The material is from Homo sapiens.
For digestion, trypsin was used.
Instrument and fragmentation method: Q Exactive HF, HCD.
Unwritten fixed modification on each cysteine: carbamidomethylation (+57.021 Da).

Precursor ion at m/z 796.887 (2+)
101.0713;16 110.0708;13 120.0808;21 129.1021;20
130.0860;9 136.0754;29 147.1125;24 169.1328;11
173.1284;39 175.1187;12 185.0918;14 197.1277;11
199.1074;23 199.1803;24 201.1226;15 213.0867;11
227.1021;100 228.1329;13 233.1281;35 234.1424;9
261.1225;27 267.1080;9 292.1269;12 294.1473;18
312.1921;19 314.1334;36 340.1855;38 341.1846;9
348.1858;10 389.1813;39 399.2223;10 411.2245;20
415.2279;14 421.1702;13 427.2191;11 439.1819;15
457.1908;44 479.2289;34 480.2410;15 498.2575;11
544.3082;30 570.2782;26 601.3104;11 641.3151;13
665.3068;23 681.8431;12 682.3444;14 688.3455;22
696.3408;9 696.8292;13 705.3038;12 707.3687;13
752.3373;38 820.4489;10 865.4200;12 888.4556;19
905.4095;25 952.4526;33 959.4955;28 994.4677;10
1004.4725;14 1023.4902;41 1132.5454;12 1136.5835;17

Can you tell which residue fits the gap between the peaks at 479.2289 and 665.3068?
The step is 186.0779; tryptophan (W) has residue mass 186.0793 and matches it.

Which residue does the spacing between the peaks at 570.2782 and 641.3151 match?
Between the peaks lies a gap of 71.0369, matching alanine (A), for which the residue mass is 71.0371.

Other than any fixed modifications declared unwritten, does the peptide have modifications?
Yes, namely acetylation on the N-terminus and oxidation on M13.

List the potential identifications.
(ac)-TSPEIASLSWGQM(ox)K
Confidence: 99%

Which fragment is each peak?
* 101.0713 = imm Q
* 129.1021 = y1-H2O
* 130.0860 = y1-NH3
* 147.1125 = y1
* 213.0867 = b2-H2O
* 294.1473 = y2
* 314.1334 = int(SPE)
* 340.1855 = int(PEI)
* 411.2245 = int(PEIA)
* 415.2279 = y4-CH4SO
* 427.2191 = int(SPEI)
* 439.1819 = b4-H2O
* 457.1908 = b4
* 479.2289 = y4
* 498.2575 = int(PEIAS)
* 570.2782 = b5
* 601.3104 = y5-CH4SO
* 641.3151 = b6
* 665.3068 = y5
* 681.8431 = y12²⁺
* 682.3444 = y12²⁺ 13C
* 752.3373 = y6
* 865.4200 = y7
* 888.4556 = y8-CH4SO
* 952.4526 = y8
* 959.4955 = y9-CH4SO
* 1023.4902 = y9
* 1136.5835 = y10

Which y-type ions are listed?
y1, y2, y4, y5, y6, y7, y8, y9, y10 and y12.